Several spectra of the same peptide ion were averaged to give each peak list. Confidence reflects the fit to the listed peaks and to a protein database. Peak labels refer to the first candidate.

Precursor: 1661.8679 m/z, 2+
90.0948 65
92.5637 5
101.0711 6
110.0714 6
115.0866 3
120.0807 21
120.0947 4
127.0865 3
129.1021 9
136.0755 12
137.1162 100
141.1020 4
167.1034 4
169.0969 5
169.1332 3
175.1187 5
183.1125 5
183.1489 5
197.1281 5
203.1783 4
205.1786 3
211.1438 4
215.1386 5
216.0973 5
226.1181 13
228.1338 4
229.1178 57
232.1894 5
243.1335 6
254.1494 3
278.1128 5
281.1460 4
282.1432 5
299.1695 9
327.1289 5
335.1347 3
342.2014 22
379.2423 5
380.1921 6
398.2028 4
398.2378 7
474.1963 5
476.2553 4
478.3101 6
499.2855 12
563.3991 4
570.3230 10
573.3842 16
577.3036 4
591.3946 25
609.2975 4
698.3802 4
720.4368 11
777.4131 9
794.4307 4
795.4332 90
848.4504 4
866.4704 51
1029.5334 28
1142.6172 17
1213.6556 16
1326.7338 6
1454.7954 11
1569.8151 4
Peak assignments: 299.1695 is y2 +NR[Label:13C(6)15N(4)], 398.2378 is y3 +V, 499.2855 is y4 +T, 570.3230 is y5 +A, 698.3802 is y6 +Q, 795.4332 is y7 +P, 866.4704 is y8 +A, 1029.5334 is y9 +Y, 1142.6172 is y10 +L, 1213.6556 is y11 +A, 1326.7338 is y12 +L, 1454.7954 is y13 +Q, 1569.8151 is y14 +D, 229.1178 is b2 +DL, 342.2014 is b3 +I, 478.3101 is b4 +K[Label:13C(6)15N(2)], 591.3946 is b5 +I, 720.4368 is b6 +E, 282.1432 is y2-NH3, 573.3842 is b5-H2O, 563.3991 is a5, 141.1020 is internal AP-CO, 169.0969 is internal AP, 215.1386 is internal IE-CO, 216.0973 is internal NT, 226.1181 is internal PQ, 228.1338 is internal QV, 243.1335 is internal IE, 379.2423 is internal K[Label:13C(6)15N(2)]IE, 398.2028 is internal PQAT, 476.2553 is internal NTFL, 101.0711 is immonium Q, 120.0807 is immonium F, 136.0755 is immonium Y
First choice: DLIK[Label:13C(6)15N(2)]IENTFLSEDQVDQLALYAPQATVNR[Label:13C(6)15N(4)] - near certain, 99%
Modified residues: a heavy SILAC label on K4 and a heavy SILAC label on R29 | Formula: C134[13C]12H234N32[15N]6O49 | Cleavages seen: 18 of 28 | Protein match: Aspartate carbamoyltransferase regulatory chain (pyrI, P0A7F3) | Taxon: Escherichia coli | Residues the ladder does not order: D1-L2, N7-V15, N28-R29

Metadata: Sample species: Escherichia coli. Fragmentation was done with HCD.